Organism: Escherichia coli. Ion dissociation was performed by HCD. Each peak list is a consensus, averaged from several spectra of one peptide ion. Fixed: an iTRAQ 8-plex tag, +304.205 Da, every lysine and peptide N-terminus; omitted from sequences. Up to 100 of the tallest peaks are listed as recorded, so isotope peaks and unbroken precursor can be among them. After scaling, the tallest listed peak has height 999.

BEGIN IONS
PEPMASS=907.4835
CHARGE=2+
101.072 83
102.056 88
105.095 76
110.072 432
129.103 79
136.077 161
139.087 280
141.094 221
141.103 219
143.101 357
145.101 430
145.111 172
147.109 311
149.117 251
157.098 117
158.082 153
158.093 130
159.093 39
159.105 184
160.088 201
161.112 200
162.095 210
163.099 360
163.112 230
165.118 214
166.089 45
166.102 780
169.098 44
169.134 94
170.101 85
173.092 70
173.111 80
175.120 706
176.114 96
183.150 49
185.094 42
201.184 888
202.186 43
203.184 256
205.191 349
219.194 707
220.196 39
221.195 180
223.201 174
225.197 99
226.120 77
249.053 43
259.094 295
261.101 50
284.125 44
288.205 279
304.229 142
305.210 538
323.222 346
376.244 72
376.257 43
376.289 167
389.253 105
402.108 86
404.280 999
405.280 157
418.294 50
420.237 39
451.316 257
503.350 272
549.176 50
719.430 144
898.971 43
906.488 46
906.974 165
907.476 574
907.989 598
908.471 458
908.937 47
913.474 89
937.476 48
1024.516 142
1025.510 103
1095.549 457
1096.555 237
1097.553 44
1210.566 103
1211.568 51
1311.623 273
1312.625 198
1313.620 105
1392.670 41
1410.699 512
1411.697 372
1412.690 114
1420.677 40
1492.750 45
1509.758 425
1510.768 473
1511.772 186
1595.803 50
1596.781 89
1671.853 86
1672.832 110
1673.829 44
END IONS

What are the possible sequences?
- VVTDASGTFNEITR [0.98]

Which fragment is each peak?
y(1) +R at 175.120, y(3) +IT at 389.253, y(8) at 937.476, y(9) +S at 1024.516, y(10) +A at 1095.549, y(11) +D at 1210.566, y(12) +T at 1311.623, y(13) +V at 1410.699, b(1) +V at 404.280, b(2) +V at 503.350, b(4) +TD at 719.430, y(1)-NH3 at 158.093, y(13)-H2O at 1392.670, a(1) at 376.289, precursor-NH3^2 at 898.971, imm(E) at 102.056, tag ion at 305.210, b(1) iso1 at 405.280, y(9) iso1 at 1025.510, y(10) iso1 at 1096.555, y(10) iso2 at 1097.553, y(11) iso1 at 1211.568, y(12) iso1 at 1312.625, y(12) iso2 at 1313.620, y(13) iso1 at 1411.697, y(13) iso2 at 1412.690

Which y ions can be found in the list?
y1, y3, y8, y9, y10, y11, y12 and y13.

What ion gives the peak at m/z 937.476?
That's y(8) at m/z 937.476, in other words the last 8 residues (GTFNEITR), charge 1+.

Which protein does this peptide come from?
Probable hydrolase YcaC (ycaC, P21367), residues 135 to 148.

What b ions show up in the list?
b1, b2 and b4.